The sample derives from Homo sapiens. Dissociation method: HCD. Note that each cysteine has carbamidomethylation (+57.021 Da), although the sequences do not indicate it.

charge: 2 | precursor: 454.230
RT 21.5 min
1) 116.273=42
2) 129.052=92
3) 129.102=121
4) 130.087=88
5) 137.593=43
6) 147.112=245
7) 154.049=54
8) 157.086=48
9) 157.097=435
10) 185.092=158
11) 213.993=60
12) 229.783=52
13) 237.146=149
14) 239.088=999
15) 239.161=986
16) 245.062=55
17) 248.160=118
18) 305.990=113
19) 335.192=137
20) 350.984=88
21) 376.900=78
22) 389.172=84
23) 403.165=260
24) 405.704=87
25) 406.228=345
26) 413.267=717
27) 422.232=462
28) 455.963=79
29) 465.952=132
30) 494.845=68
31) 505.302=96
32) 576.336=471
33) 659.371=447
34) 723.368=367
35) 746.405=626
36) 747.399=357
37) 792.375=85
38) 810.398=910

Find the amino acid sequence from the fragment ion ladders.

At charge 2+, a precursor m/z of 454.230 gives a neutral mass of 906.445 Da.

The y ions, taken from the C-terminus, build up from water plus a proton (19.018):
y1 147.112: +128.094 = K
y2 248.160: +101.048 = T
y3 335.192: +87.032 = S
y4 406.228: +71.036 = A
y5 505.302: +99.074 = V
y6 576.336: +71.034 = A
y7 723.368: +147.032 = M(+15.99)
y8 810.398: +87.030 = S
Interval from the last y ion to the full peptide (MH+): 97.05 = P

Reading from the N-terminal end, the b series starts at a proton (1.007):
b2 185.092: +184.085 = a gap that could be P + S
b4 403.165: +218.073 = a gap that could be A + M(+15.99), or M + S

matched_peptide = PSM[+15.9949]AVASTK; calculated_mass = 906.448 Da.

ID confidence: very strong
Assignments:
129.102,y1-H2O
130.087,y1-NH3
147.112,y1
157.097,a2
185.092,b2
248.160,y2
335.192,y3
403.165,b4
405.704,y8(2+)
406.228,y4
422.232,p-CH4SO(2+)
505.302,y5
576.336,y6
659.371,y7-CH4SO
723.368,y7
746.405,y8-CH4SO
810.398,y8